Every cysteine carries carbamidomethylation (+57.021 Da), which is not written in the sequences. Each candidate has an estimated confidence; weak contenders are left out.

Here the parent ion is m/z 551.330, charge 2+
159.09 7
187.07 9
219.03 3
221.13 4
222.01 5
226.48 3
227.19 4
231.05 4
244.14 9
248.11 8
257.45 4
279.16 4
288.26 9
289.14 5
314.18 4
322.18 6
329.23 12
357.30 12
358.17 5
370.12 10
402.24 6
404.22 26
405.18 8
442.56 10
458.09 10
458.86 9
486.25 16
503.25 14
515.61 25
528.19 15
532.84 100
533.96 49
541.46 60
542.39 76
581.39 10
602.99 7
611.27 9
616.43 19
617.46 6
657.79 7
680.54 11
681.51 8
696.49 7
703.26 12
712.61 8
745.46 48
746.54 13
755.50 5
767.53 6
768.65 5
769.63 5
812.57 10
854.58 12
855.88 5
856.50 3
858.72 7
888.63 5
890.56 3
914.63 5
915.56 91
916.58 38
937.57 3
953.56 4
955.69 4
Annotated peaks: y2 (248.11); y4 (404.22); y5 (503.25); y6 (616.43); y7 (745.46); y9 (915.56); b2 (187.07); b3 (244.14); b4 (357.30); b5 (486.25); b8 (755.50); b9 (854.58); b10 (955.69); y2-NH3 (231.05); b6-H2O (581.39); b10-H2O (937.57); a2 (159.09); a4 or y3-H2O (329.23); precursor-H2O²⁺ (542.39); y4 iso1 (405.18); y6 iso1 (617.46); y7 iso1 (746.54); y9 iso1 (916.58)
Peptide candidates:
* SVGLEIVGVTK | near certain
Modified residues: none
Chemical formula: C49H88N12O16
Intensity explained: 49%
Measured neutral mass: 1100.645 Da

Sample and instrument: Biological source: Populus tremula x Populus alba. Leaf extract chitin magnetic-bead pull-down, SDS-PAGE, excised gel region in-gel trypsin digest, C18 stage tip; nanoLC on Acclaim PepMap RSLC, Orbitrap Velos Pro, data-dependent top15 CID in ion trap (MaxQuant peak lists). The peptides result from digestion with trypsin. For these measurements the instrument was LTQ Orbitrap Velos. Fragment tolerance: 0.5 m/z.